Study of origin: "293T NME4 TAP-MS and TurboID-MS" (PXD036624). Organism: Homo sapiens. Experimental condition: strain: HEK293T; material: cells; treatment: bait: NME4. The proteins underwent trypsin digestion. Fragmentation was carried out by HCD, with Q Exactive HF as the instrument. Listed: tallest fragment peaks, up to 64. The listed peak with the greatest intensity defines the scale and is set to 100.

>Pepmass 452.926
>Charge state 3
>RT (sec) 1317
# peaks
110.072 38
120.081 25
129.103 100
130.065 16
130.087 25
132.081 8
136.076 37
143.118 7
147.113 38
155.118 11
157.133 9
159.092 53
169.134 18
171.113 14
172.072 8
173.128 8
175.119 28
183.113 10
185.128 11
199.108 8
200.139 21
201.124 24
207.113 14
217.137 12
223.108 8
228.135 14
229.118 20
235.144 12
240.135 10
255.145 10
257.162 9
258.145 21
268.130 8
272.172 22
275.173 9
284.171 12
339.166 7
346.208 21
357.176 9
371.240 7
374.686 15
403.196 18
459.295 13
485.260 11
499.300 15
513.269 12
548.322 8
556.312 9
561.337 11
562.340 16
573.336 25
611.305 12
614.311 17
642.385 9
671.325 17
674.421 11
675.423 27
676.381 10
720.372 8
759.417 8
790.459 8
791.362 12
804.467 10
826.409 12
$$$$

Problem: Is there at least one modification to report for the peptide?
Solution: The answer is no.

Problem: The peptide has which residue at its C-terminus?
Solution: Lysine, symbol K.

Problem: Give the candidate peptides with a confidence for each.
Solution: IKPTSAWNLAQK
Assignment confidence: 99%
Runners-up: none

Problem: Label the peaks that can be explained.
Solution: 129.103 [y1-H2O+]; 130.087 [y1-NH3+]; 147.113 [y1+]; 159.092 [immonium W]; 257.162 [y2-H2O+]; 258.145 [y2-NH3+]; 275.173 [y2+]; 346.208 [y3+]; 357.176 [int(PTSA)]; 459.295 [y4+]; 556.312 [y5-NH3+]; 573.336 [y5+]; 759.417 [y6+]

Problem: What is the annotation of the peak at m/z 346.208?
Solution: The peak at m/z 346.208 is assigned to y3+, which represents the last 3 residues (AQK), charge 1+.